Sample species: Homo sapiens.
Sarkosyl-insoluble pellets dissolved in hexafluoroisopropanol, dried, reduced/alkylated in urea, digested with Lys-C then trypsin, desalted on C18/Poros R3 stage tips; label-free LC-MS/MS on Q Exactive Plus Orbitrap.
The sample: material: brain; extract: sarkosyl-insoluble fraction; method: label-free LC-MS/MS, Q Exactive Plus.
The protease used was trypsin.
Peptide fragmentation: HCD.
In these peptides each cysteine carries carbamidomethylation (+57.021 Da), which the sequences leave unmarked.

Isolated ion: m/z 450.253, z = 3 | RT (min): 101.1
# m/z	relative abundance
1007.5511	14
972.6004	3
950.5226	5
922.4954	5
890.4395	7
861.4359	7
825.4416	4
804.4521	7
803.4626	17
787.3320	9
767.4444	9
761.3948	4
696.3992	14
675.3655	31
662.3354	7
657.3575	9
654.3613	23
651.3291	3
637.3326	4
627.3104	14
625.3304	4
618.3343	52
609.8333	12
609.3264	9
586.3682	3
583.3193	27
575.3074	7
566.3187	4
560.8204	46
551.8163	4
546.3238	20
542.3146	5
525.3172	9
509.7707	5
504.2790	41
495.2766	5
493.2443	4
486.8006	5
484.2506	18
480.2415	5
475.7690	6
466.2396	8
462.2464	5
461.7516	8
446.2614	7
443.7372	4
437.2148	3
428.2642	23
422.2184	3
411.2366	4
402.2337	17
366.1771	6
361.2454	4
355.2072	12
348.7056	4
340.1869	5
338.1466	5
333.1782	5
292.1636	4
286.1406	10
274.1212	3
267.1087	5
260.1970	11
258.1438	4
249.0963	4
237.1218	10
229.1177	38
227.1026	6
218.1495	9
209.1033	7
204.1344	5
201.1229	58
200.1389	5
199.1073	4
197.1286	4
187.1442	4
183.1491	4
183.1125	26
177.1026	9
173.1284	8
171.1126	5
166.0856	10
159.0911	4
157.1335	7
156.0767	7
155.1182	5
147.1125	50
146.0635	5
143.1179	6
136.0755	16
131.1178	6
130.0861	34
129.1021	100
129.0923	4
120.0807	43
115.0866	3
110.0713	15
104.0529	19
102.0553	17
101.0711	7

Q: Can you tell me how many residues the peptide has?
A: 12 residues.

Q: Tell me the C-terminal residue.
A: Lysine, written K.

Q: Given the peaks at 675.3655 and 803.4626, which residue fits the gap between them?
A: Observed 128.0971, residue mass 128.0950, matched to lysine (K).

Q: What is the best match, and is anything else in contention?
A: LDLGFKEGQTIK [99%]

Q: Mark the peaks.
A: immonium Q = 101.0711; immonium E = 102.0553; immonium F = 120.0807; y1-H2O = 129.1021; y1-NH3 = 130.0861; internal-LG-CO = 143.1179; y1 = 147.1125; internal-LG = 171.1126; a2 = 201.1229; b2 = 229.1177; internal-KE = 258.1438; y2 = 260.1970; internal-DLG = 286.1406; y3 = 361.2454; y7++ = 402.2337; b8-NH3++ = 422.2184; y8++ = 475.7690; y9-H2O++ = 495.2766; y9++ = 504.2790; y5 = 546.3238; y10-H2O++ = 551.8163; y10++ = 560.8204; y11-H2O++ = 609.3264; y11-H2O++ iso1 = 609.8333; y11++ = 618.3343; b6-NH3 = 657.3575; y6 = 675.3655; y7 = 803.4626; y8 = 950.5226; y9 = 1007.5511

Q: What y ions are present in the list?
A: y1, y2, y3, y5, y6, y7, y8, y9, y10 and y11.

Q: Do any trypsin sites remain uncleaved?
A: No cut occurred after K6, so the count is 1.

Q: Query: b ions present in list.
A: b2.

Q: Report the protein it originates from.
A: Adaptin ear-binding coat-associated protein 1 (NECAP1, Q8NC96), residues 149 to 160; the same sequence is also encoded elsewhere (other genes: 1).